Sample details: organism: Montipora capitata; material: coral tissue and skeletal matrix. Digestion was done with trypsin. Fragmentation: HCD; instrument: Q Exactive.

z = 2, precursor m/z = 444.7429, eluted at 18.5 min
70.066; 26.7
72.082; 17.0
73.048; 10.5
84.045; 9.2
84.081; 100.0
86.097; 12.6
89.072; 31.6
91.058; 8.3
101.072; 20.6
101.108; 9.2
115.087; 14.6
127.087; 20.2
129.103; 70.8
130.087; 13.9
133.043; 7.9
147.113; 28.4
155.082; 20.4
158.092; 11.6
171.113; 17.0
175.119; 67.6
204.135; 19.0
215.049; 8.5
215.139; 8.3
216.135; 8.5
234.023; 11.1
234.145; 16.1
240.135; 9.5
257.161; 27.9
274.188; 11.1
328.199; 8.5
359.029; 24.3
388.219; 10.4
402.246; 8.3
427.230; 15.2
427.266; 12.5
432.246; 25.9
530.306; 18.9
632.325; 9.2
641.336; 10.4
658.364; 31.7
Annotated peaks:
immonium P 70.066
immonium E-H2O 84.045
immonium K-NH3 84.081
immonium Q 101.072
a1 101.108
y1-H2O 129.103
y1-NH3 130.087
y1 147.113
y2-H2O 216.135
y2 234.145
b2-NH3 240.135
b2 257.161
b3 328.199
y4 432.246
y6 632.325
First choice: KQAEPTSK
Probability: 99%
Modified residues: none
Formula: C37H65N11O14
Calculated mass: 887.4712 Da
Share of listed intensity explained: 47%